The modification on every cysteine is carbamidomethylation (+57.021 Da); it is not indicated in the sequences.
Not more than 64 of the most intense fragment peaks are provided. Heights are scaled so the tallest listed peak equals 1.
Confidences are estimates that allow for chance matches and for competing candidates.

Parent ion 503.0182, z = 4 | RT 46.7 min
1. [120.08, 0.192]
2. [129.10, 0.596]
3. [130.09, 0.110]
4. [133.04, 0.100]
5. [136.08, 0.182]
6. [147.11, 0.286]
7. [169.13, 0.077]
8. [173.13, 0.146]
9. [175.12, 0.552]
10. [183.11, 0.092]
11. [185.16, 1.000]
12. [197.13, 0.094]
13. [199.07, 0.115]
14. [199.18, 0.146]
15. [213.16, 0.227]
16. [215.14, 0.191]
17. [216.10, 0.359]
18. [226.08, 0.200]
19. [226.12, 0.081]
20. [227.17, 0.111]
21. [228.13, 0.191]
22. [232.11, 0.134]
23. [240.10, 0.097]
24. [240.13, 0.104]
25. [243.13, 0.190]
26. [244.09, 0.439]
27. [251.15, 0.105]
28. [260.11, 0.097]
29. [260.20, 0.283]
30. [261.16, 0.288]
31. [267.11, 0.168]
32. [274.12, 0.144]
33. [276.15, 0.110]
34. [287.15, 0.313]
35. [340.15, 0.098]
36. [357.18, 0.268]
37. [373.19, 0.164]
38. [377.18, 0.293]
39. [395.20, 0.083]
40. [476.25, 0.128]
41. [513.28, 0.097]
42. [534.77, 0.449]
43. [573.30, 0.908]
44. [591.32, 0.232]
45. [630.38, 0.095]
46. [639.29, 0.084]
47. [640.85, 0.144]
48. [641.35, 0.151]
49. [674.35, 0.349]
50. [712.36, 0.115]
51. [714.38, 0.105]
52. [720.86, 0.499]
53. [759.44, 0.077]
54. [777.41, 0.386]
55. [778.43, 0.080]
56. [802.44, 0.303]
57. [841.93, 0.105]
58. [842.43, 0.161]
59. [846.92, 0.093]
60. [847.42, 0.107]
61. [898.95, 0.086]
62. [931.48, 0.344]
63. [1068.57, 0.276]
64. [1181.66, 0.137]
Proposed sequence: VLNQ[Deamidated]LCVLHEKTPVSDR
Certainty: 70%
Runners-up: VLN[Deamidated]QLCVLHEKTPVSDR (prob. 25%)
The peaks do not settle the modification site.
Protein: Albumin (ALB, P02768)
Position in protein: 480-496
Taxon: Homo sapiens
Annotated peaks, assuming the first: immonium C(cam) at 133.04, internal-PV-CO at 169.13, y1 at 175.12, a2 at 185.16, internal-PV at 197.13, b2 at 213.16, internal-Q[Deamidated]L-CO at 215.14, internal-NQ[Deamidated]-CO at 216.10, internal-LN at 228.13, internal-CV-CO at 232.11, internal-Q[Deamidated]L at 243.13, internal-NQ[Deamidated] at 244.09, internal-LH at 251.15, internal-CV at 260.11, internal-HE at 267.11, internal-LC at 274.12, y5 2+ at 287.15, internal-LNQ[Deamidated] at 357.18, internal-LCV at 373.19, y3 at 377.18, internal-HEK at 395.20, y4 at 476.25, y9 2+ at 534.77, y5 at 573.30, y10 2+ at 591.32, y11 2+ at 640.85, y11 2+ isotope at 641.35, y6 at 674.35, y12-NH3 2+ at 712.36, y12 2+ at 720.86, y13 2+ at 777.41, y7 at 802.44, y14 2+ at 841.93, y14 2+ isotope at 842.43, y15 2+ at 898.95, y8 at 931.48

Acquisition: The sample was taken from Homo sapiens. Conditions of this sample: clinical group: histologically normal; time: fetal; material: gut; extract: basic reversed-phase peptide fractionation; method: basic reversed-phase fractionation, LTQ Orbitrap Elite; fraction: 19. Fragmentation was carried out by HCD.